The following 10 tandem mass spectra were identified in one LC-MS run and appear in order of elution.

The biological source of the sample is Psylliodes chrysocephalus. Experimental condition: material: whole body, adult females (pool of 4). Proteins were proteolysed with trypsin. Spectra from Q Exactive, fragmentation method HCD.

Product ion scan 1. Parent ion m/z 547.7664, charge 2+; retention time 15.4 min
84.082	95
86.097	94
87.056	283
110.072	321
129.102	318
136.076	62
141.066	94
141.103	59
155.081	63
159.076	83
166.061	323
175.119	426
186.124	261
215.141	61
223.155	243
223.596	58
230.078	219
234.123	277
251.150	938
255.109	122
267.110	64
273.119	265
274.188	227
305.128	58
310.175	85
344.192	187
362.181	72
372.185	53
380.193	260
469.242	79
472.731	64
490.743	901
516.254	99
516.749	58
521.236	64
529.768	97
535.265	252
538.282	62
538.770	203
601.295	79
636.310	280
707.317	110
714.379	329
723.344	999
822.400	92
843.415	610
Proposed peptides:
- GTNVSTTVC[+57.0215]R | 0.99
Theoretical neutral mass: 1093.5186 Da | Error: -0.3 ppm | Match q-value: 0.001 | Source protein: Fumarylacetoacetase (PSYICH_LOCUS9502, A0A9P0GG31) | Protein positions: 284-293
Explained peaks: y6 at 723.344, y1 at 175.119, N immonium at 87.056, y5 at 636.310, b3 at 273.119, y4 at 535.265, a4 at 344.192, b3-H2O at 255.109, b2-H2O at 141.066, b2 at 159.076, b4 at 372.185

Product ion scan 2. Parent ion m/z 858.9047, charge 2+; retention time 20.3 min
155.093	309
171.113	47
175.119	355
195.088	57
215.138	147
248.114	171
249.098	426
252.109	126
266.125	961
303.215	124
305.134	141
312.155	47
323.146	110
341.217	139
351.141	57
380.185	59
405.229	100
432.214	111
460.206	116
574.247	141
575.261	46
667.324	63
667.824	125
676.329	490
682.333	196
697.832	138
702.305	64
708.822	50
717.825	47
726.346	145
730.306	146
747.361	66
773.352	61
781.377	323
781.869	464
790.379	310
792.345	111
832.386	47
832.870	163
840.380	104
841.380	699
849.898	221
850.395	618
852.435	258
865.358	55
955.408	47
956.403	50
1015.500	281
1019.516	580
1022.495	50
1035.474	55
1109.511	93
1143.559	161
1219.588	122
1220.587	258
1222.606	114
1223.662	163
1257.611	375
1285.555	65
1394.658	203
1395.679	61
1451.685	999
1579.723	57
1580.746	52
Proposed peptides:
- HQGHNQYAVNYMVR | 0.99
Theoretical neutral mass: 1715.7951 Da | Error: -0.1 ppm | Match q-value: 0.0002 | Source protein: Filamin (PSYICH_LOCUS4462, A0A9P0GBA2) | Protein positions: 866-879
Explained peaks: y12 at 1451.685, b2 at 266.125, parent-NH3++ at 850.395, y13-NH3++ at 781.869, b2-NH3 at 249.098, y10 at 1257.611, y1 at 175.119, y13++ at 790.379, y8 at 1015.500, y7 at 852.435, parent-H2O++ at 849.898, y11 at 1394.658, y5 at 682.333, b2-H2O at 248.114, y9 at 1143.559, y12++ at 726.346, b3-H2O at 305.134, b5 at 574.247, y11++ at 697.832, internal HN at 252.109, b4 at 460.206, b3 at 323.146, y3 at 405.229, b6 at 702.305, y13 at 1579.723, internal GH at 195.088, b7 at 865.358, b9 at 1035.474, y12-NH3++ at 717.825, internal AV at 171.113, b10++ at 575.261

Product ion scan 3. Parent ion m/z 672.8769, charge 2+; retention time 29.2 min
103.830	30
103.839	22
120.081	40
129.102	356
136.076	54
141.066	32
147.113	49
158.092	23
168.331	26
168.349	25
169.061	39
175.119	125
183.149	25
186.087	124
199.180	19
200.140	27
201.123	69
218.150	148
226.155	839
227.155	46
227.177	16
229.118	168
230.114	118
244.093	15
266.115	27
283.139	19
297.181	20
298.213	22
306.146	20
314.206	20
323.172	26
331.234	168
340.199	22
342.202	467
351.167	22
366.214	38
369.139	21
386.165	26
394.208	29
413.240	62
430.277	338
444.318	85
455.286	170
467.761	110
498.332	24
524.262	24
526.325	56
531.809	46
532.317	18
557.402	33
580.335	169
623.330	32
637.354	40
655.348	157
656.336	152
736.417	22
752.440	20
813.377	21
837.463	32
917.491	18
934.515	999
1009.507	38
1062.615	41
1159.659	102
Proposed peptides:
- ANPKPTIVWYR | 0.99
Theoretical neutral mass: 1343.7350 Da | Error: +3.2 ppm | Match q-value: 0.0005 | Source protein: non-specific serine/threonine protein kinase (PSYICH_LOCUS4557, A0A9P0CR31) | Protein positions: 568-578
Explained peaks: y7 at 934.515, y9++ at 580.335, y1 at 175.119, b2 at 186.087, y7++ at 467.761, y9 at 1159.659, Y immonium at 136.076, y8++ at 531.809, y8 at 1062.615, y10++ at 637.354, b2-NH3 at 169.061, y6 at 837.463, y4 at 623.330, b4-NH3 at 394.208, b3-NH3 at 266.115, y3 at 524.262, a2 at 158.092, internal NPK at 340.199, y5 at 736.417, internal TIV at 314.206, b3 at 283.139, y7-NH3 at 917.491

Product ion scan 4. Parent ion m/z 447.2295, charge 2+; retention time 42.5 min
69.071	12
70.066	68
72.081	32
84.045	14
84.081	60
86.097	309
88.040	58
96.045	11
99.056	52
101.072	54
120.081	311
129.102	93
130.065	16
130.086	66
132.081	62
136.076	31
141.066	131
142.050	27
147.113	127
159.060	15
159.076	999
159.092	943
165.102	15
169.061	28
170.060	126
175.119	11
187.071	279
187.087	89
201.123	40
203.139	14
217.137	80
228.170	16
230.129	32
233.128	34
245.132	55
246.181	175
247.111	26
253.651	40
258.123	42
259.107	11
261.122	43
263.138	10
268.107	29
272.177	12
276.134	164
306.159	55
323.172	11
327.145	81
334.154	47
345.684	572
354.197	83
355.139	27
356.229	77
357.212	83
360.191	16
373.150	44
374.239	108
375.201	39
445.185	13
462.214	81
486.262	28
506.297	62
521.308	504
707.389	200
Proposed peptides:
- DAWFQVK | 0.99
Theoretical neutral mass: 892.4443 Da | Error: +0.2 ppm | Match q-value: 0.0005 | Source protein: Delta(3,5)-Delta(2,4)-dienoyl-CoA isomerase, mitochondrial (PSYICH_LOCUS7650, A0A9P0GBH5) | Protein positions: 123-129
Explained peaks: a2 at 159.076, W immonium at 159.092, y5-NH3++ at 345.684, y4 at 521.308, F immonium at 120.081, b2 at 187.071, y5 at 707.389, y2 at 246.181, internal FQ at 276.134, y1 at 147.113, y3 at 374.239, y1-H2O at 129.102, y3-NH3 at 357.212, y5++ at 354.197, internal WFQ at 462.214, y3-H2O at 356.229, y1-NH3 at 130.086, K-NH3 immonium at 84.081, a1 at 88.040, internal WF-CO at 306.159, Q immonium at 101.072, internal WF at 334.154, b3 at 373.150, internal AW at 258.123, internal FQV at 375.201, internal AW-CO at 230.129, V immonium at 72.081, b2-H2O at 169.061, b3-H2O at 355.139, y2-H2O at 228.170, Q-NH3 immonium at 84.045

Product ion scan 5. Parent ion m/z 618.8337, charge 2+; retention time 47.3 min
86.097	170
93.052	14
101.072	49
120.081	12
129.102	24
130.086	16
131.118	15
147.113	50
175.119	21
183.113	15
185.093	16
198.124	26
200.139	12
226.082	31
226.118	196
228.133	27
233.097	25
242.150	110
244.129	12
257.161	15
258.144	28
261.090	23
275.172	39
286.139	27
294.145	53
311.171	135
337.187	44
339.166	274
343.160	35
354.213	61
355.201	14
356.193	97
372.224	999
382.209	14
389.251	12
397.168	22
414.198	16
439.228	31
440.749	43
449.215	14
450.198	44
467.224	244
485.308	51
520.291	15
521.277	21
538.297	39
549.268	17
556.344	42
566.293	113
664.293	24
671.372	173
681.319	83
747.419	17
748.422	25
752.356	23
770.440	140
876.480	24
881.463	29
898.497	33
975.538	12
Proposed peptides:
- [-17.0265]-QNLQVDAIPQK | 0.99
Theoretical neutral mass: 1235.6510 Da | Error: +1.5 ppm | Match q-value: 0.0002 | Source protein: Serpin domain-containing protein (PSYICH_LOCUS5974, A0A9P0CSX8) | Protein positions: 321-331
Explained peaks: y3 at 372.224, b3 at 339.166, b4 at 467.224, internal PQ at 226.118, y6 at 671.372, L/I immonium at 86.097, y7 at 770.440, a3 at 311.171, b5 at 566.293, internal LQ at 242.150, internal NLQ at 356.193, b6 at 681.319, y3-H2O at 354.213, y4 at 485.308, y1 at 147.113, Q immonium at 101.072, b4-NH3 at 450.198, y8-H2O++ at 440.749, y5 at 556.344, y2 at 275.172, a5 at 538.297, internal QVD at 343.160, y8 at 898.497, a4 at 439.228, b2 at 226.082, y2-NH3 at 258.144, internal NL at 228.133, internal VDA at 286.139, internal PQ-CO at 198.124, b6-NH3 at 664.293, y1-H2O at 129.102, b7 at 752.356, b5-NH3 at 549.268, y1-NH3 at 130.086, internal QVDA at 414.198, y2-H2O at 257.161, y3-NH3 at 355.201, b4-H2O at 449.215, internal NL-CO at 200.139

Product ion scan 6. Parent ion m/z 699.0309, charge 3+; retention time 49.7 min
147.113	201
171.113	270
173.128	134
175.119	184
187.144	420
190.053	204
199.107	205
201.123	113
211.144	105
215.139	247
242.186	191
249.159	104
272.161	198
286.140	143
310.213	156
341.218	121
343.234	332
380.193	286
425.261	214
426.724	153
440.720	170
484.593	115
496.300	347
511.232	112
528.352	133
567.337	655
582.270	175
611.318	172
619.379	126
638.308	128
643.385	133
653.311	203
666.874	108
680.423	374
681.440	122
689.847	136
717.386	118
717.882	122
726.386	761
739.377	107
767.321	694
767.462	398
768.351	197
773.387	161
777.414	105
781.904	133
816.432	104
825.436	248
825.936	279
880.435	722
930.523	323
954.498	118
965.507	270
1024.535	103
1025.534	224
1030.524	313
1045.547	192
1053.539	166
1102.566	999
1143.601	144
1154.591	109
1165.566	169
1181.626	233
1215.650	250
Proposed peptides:
- LEHMAANILGDYSLAAHIR | 0.99
Theoretical neutral mass: 2094.0680 Da | Error: +1.3 ppm | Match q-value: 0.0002 | Source protein: Uncharacterized protein (PSYICH_LOCUS7784, A0A9P0GAI8) | Protein positions: 91-109
Explained peaks: y10 at 1102.566, b8 at 880.435, y5 at 567.337, y7 at 767.462, y6 at 680.423, y4 at 496.300, y8 at 930.523, b3 at 380.193, internal LG at 171.113, y11 at 1215.650, a2 at 215.139, y3 at 425.261, b6 at 653.311, internal SLA at 272.161, y9 at 1045.547, y1 at 175.119, b5 at 582.270, b8++ at 440.720, b11 at 1165.566, internal LGD at 286.140, internal SL-CO at 173.128, internal NIL at 341.218, internal SL at 201.123, b4 at 511.232

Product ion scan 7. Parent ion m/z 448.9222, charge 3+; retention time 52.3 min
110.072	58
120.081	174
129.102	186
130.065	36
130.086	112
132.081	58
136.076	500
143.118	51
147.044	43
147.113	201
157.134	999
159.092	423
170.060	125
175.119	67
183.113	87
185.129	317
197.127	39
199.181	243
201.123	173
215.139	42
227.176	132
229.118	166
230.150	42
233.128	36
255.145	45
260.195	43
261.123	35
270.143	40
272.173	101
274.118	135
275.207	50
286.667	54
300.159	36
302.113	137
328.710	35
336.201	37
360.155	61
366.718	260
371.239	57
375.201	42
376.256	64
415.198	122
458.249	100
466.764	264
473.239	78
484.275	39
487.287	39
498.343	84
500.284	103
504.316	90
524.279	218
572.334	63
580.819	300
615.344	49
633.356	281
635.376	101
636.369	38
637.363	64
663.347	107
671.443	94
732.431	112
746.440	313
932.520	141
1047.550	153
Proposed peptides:
- ALLDWLEQTKK | 0.99
Theoretical neutral mass: 1343.7449 Da | Error: -0.1 ppm | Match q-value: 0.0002 | Source protein: Vacuolar protein sorting-associated protein VTA1-like protein (PSYICH_LOCUS6112, A0A9P0CR36) | Protein positions: 61-71
Explained peaks: a2 at 157.134, W immonium at 159.092, b2 at 185.129, y6 at 746.440, y9++ at 580.819, y5 at 633.356, y7++ at 466.764, internal LL-CO at 199.181, y8++ at 524.279, y1 at 147.113, y1-H2O at 129.102, internal LD-CO at 201.123, internal LD at 229.118, y8 at 1047.550, y7 at 932.520, internal DW at 302.113, internal DW-CO at 274.118, internal LL at 227.176, internal LDW at 415.198, y1-NH3 at 130.086, y7-NH3++ at 458.249, y4 at 504.316, y10++ at 637.363, y3 at 376.256, y2 at 275.207, y5-H2O at 615.344, internal TK at 230.150, y4-NH3 at 487.287

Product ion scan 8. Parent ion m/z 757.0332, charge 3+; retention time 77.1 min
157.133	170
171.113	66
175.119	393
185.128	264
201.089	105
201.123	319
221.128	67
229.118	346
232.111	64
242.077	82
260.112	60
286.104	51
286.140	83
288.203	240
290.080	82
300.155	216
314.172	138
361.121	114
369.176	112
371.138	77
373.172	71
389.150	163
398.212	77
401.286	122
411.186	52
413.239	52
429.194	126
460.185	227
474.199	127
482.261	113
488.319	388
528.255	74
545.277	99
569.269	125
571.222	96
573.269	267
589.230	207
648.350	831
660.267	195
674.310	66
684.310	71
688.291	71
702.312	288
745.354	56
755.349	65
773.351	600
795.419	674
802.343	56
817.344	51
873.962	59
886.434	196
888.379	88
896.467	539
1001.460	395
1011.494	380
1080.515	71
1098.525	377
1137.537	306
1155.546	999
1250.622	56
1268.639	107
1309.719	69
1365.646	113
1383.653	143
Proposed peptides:
- IAEC[+57.0215]VEAIDIGSDTFC[+57.0215]SLIR | 0.99
Theoretical neutral mass: 2268.0766 Da | Error: +0.5 ppm | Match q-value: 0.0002 | Source protein: Uncharacterized protein (PSYICH_LOCUS2493, A0A9P0CHA6) | Protein positions: 75-94
Explained peaks: y10 at 1155.546, y5 at 648.350, y6 at 795.419, b7 at 773.351, y7 at 896.467, b9 at 1001.460, y1 at 175.119, y4 at 488.319, y8 at 1011.494, y9 at 1098.525, internal VE at 229.118, internal SL at 201.123, y10-H2O at 1137.537, b6 at 702.312, b5 at 573.269, b2 at 185.128, y2 at 288.203, internal AEC[+57.0215]V at 460.185, internal VEA at 300.155, b8 at 886.434, a2 at 157.133, internal EC[+57.0215]V at 389.150, y12 at 1383.653, b3 at 314.172, b4 at 474.199, y10-H2O++ at 569.269, y3 at 401.286, internal AEC[+57.0215] at 361.121, y12-H2O at 1365.646, y11 at 1268.639, internal AE at 201.089, a5 at 545.277, internal DIG at 286.140, internal EC[+57.0215] at 290.080, y6++ at 398.212, internal EC[+57.0215]V-H2O at 371.138, internal DIGS at 373.172, y9-H2O at 1080.515, internal IG at 171.113, y11-H2O at 1250.622, a7 at 745.354, internal VEAI at 413.239

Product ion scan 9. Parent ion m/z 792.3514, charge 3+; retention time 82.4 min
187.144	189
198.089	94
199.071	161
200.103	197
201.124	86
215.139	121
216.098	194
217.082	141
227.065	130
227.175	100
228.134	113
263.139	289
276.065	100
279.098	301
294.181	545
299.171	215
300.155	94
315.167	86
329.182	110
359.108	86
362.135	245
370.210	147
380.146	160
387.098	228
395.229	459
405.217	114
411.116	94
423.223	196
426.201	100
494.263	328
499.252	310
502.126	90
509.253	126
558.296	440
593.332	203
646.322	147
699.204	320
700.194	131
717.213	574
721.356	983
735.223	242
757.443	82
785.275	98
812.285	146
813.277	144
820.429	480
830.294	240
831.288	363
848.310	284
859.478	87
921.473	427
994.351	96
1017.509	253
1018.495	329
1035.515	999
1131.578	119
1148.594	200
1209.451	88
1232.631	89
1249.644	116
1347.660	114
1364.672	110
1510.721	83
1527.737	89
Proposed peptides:
- EDC[+57.0215]DNTLYDTLNTVYYTFK | 0.99
Theoretical neutral mass: 2374.0311 Da | Error: +0.5 ppm | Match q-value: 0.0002 | Source protein: Uncharacterized protein (PSYICH_LOCUS7784, A0A9P0GAI8) | Protein positions: 110-128
Explained peaks: y8 at 1035.515, y5 at 721.356, b6-H2O at 717.213, y2 at 294.181, y6 at 820.429, y3 at 395.229, y4 at 558.296, y7 at 921.473, b7-NH3 at 831.288, y8-NH3 at 1018.495, internal YD at 279.098, internal VY at 263.139, b7 at 848.310, y8-H2O at 1017.509, internal YDT-H2O at 362.135, b6 at 735.223, b7-H2O at 830.294, b3-H2O at 387.098, y9 at 1148.594, internal NT at 216.098, internal TL-CO at 187.144, internal YDT at 380.146, a2 at 217.082, b2-H2O at 227.065, y8-H2O++ at 509.253, internal TL at 215.139, y9-NH3 at 1131.578, y10 at 1249.644, y11-NH3 at 1347.660, internal LN at 228.134, y11 at 1364.672, internal NTL at 329.182, internal DC[+57.0215] at 276.065, internal VYY at 426.201, b8-NH3 at 994.351, internal NT-H2O at 198.089, b4-H2O at 502.126, y10-NH3 at 1232.631, y12 at 1527.737, internal TV at 201.124, internal NTV at 315.167, y12-NH3 at 1510.721

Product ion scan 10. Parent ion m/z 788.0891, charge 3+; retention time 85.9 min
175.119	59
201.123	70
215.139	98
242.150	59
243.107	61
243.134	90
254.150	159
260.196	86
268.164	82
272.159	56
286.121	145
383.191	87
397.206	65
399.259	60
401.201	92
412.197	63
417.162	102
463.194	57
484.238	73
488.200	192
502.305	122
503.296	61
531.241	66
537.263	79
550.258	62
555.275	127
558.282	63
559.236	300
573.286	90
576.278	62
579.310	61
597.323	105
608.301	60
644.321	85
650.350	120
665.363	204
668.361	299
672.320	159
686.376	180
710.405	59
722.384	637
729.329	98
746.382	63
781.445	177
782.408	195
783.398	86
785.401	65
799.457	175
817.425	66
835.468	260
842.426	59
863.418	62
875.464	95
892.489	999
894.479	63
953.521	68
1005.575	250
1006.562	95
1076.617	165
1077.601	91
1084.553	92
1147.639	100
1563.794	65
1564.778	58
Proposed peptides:
- ASIEATLIPGMMAAIGLGYNQIK | 0.99
Theoretical neutral mass: 2361.2436 Da | Error: +0.8 ppm | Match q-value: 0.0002 | Source protein: Uncharacterized protein (PSYICH_LOCUS14928, A0A9P0GMS7) | Protein positions: 604-626
Explained peaks: y8 at 892.489, y6 at 722.384, internal PGMMAA at 559.236, b7-H2O at 668.361, y7 at 835.468, y9 at 1005.575, y5 at 665.363, y15++ at 782.408, internal PGMMA at 488.200, b7 at 686.376, b8-H2O at 781.445, b8 at 799.457, y10 at 1076.617, b3-H2O at 254.150, internal PGM at 286.121, b6-H2O at 555.275, y4 at 502.305, internal PGMM at 417.162, y11 at 1147.639, internal TL at 215.139, y8-NH3 at 875.464, b4 at 401.201, b11 at 1084.553, b6 at 573.286, internal IE at 243.134, b4-H2O at 383.191, y2 at 260.196, internal IPG at 268.164, internal SI at 201.123, b10 at 953.521, y15 at 1563.794, y9++ at 503.296, internal NQ at 243.107, internal ATLI at 399.259, internal QI at 242.150, internal GYNQ at 463.194, b3 at 272.159